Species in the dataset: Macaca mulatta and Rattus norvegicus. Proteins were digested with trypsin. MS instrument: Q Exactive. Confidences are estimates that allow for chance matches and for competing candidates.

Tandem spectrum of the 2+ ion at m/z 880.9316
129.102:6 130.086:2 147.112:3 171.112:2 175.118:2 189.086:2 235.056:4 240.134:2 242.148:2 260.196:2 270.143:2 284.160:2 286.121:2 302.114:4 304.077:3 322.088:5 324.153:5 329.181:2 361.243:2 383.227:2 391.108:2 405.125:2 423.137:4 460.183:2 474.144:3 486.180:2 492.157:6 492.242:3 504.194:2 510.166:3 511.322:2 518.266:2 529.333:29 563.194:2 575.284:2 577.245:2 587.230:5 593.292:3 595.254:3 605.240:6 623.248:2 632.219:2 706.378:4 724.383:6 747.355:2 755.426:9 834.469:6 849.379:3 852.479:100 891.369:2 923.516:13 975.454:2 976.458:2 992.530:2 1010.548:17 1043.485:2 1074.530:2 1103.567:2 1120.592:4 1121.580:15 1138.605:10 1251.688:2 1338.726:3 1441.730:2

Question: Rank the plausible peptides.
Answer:
- TSMCSIQSAPPEPATLK: near certain

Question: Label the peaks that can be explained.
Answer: [(852.479, "y8"), (529.333, "y5"), (1010.548, "y10"), (1121.580, "y11-NH3"), (923.516, "y9"), (1138.605, "y11"), (755.426, "y7"), (834.469, "y8-H2O"), (129.102, "y1-H2O"), (605.240, "b6-H2O"), (492.157, "b5-H2O"), (322.088, "int(SMC)"), (324.153, "int(PPE)"), (302.114, "b3-H2O"), (235.056, "int(MC)"), (423.137, "b4"), (1120.592, "y11-H2O"), (510.166, "b5"), (492.242, "int(PPEPA)"), (593.292, "int(PPEPAT)"), (147.112, "y1"), (595.254, "a6"), (304.077, "int(SMC-H2O)"), (1338.726, "y13"), (1251.688, "y12"), (623.248, "b6"), (270.143, "int(PAT)"), (361.243, "y3"), (189.086, "b2"), (260.196, "y2"), (130.086, "y1-NH3"), (511.322, "y5-H2O"), (1441.730, "y14"), (242.148, "int(IQ)"), (405.125, "b4-H2O"), (329.181, "int(SIQ)"), (891.369, "b9-H2O"), (992.530, "y10-H2O"), (383.227, "int(PATL)")]

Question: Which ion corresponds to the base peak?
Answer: At m/z 852.479: y8, corresponding to the last 8 residues (PPEPATLK), charge 1+.

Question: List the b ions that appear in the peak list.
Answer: b2, b4, b5 and b6.

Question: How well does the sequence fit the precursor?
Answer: Referenced to the computed m/z of 880.9315, the error is +0.1 ppm.

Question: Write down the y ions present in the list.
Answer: y1, y2, y3, y5, y7, y8, y9, y10, y11, y12, y13 and y14.